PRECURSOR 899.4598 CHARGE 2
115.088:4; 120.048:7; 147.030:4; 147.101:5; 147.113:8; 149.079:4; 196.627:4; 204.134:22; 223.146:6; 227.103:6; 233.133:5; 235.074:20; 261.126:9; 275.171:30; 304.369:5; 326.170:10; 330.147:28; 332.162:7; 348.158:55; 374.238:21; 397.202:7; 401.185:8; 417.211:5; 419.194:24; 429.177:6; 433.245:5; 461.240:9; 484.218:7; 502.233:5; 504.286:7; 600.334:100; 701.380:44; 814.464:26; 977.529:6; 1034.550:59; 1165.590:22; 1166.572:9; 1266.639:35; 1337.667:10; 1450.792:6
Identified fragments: 600.334 (y6), 1034.550 (y10), 348.158 (b3), 701.380 (y7), 1266.639 (y12), 275.171 (y3), 330.147 (b3-H2O), 814.464 (y8), 419.194 (int. SM[Oxidation]LA), 1165.590 (y11), 204.134 (y2), 374.238 (y4), 235.074 (int. SM[Oxidation]), 1337.667 (y13), 326.170 (int. PEV), 461.240 (b4), 261.126 (int. M[Oxidation]L), 147.113 (y1), 332.162 (int. M[Oxidation]LA), 977.529 (y9), 227.103 (int. PE), 433.245 (a4), 233.133 (int. M[Oxidation]L-CO)
Best hit: ISM[Oxidation]LATMGYITPEVAGK (near certain)
Mods: oxidation on M3
Theoretical neutral mass: 1796.9052 Da
Precursor neutral mass: 1796.905 Da
Order not fixed by the main ion series: I1-M3, P12-E13

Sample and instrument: Sample: Prorocentrum donghaiense. Experimental condition: material: cells (field phytoplankton); setting: coastal sea, dinoflagellate bloom area; extract: tryptic peptides, high-pH reversed-phase fraction. Digestion protease: trypsin. MS2 spectra: HCD, acquired on Q Exactive HF.